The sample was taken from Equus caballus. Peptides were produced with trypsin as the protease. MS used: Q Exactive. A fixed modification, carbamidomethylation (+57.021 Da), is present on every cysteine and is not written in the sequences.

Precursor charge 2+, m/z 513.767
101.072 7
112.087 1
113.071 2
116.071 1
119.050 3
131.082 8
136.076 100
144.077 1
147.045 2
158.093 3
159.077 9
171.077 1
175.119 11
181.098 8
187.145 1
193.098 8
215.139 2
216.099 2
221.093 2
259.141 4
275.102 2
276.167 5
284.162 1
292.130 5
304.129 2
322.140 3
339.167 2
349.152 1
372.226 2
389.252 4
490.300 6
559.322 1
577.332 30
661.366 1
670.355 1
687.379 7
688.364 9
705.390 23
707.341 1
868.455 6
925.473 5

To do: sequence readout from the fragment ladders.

Neutral mass 1025.519 Da (precursor m/z 513.767, 2+).

y series | from C-terminus | start H2O + H+ (19.018):
y1 175.119: +156.101 = R
y2 276.167: +101.048 = T
y3 389.252: +113.085 = L/I
y4 490.300: +101.048 = T
y5 577.332: +87.032 = S
y6 705.390: +128.058 = Q
y7 868.455: +163.065 = Y
y8 925.473: +57.018 = G
Gap from the last y ion to MH+: 101.05 = T

b ladder (N-terminus first), start = proton (1.007):
b2 159.077: +158.070 = a mass that would fit A + S, or G + T
b3 322.140: +163.063 = Y

Match = TGYQSTLTR, mass (calc.) = 1025.514 Da. The ladders do not distinguish L from I.

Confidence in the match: 99%
Explained peaks:
* 101.072 = Q immonium
* 112.087 = R-NH3 immonium
* 131.082 = a2
* 136.076 = Y immonium
* 158.093 = y1-NH3
* 159.077 = b2
* 175.119 = y1
* 187.145 = internal-TL-CO
* 193.098 = internal-GY-CO
* 215.139 = internal-TL
* 216.099 = internal-QS
* 221.093 = internal-GY
* 259.141 = y2-NH3
* 276.167 = y2
* 292.130 = internal-YQ
* 304.129 = b3-H2O
* 322.140 = b3
* 349.152 = internal-GYQ
* 372.226 = y3-NH3
* 389.252 = y3
* 490.300 = y4
* 559.322 = y5-H2O
* 577.332 = y5
* 687.379 = y6-H2O
* 688.364 = y6-NH3
* 705.390 = y6
* 868.455 = y7
* 925.473 = y8